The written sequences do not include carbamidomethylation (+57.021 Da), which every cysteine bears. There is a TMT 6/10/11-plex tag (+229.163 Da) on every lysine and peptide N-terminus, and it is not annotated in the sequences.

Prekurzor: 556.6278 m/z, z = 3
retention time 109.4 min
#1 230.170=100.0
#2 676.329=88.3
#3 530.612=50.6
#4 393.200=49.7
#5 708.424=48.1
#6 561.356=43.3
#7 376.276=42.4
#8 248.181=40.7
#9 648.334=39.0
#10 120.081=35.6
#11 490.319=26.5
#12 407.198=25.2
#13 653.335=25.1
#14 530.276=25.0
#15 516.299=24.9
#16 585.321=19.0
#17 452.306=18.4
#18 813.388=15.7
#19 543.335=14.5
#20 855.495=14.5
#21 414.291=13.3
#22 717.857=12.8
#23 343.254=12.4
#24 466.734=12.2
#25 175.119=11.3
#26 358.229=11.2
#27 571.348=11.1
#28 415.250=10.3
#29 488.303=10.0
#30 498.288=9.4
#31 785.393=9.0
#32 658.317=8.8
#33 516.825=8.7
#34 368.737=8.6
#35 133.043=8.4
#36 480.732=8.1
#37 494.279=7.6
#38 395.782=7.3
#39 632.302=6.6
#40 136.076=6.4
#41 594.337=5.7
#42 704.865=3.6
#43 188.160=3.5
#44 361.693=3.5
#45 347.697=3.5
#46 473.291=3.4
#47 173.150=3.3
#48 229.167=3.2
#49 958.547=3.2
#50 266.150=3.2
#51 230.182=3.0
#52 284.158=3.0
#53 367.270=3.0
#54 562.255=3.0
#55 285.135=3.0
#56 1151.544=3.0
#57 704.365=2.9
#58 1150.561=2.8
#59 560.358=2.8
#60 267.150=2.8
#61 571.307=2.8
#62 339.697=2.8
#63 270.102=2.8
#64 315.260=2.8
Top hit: QGTCHFFANK
Posterior probability: 99%
Close rivals: none in contention
Elemental formula: C69[13C]8H116N18[15N]2O19S | Monoisotopic mass: 1666.8655 Da | Error: -2.4 ppm | Backbone bonds with an ion: 9 of 9 | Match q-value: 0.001 | Species: Homo sapiens | Precursor neutral mass: 1666.862 Da
Peak annotations: 230.170: cleaved tag, 676.329: b_4, 708.424: y_4, 561.356: y_3, 376.276: y_1, 648.334: a_4, 120.081: immonium F, 490.319: y_2, 407.198: b_5 2+, 516.299: b_3, 813.388: b_5, 855.495: y_5, 358.229: b_1, 415.250: b_2, 488.303: a_3, 498.288: b_3-H2O, 785.393: a_5, 658.317: b_4-H2O, 133.043: immonium C(cam), 480.732: b_6 2+, 473.291: y_2-NH3, 285.135: int HF

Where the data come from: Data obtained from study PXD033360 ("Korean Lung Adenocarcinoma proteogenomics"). The sample comes from Homo sapiens. The sample: material: lung tissue; clinical group: never-smoker lung adenocarcinoma without EGFR or ALK alteration; extract: tryptic peptides, high-pH reversed-phase fraction, global proteome; fraction: 12. Digestion enzyme: trypsin. Instrument: Q Exactive (fragmentation by HCD).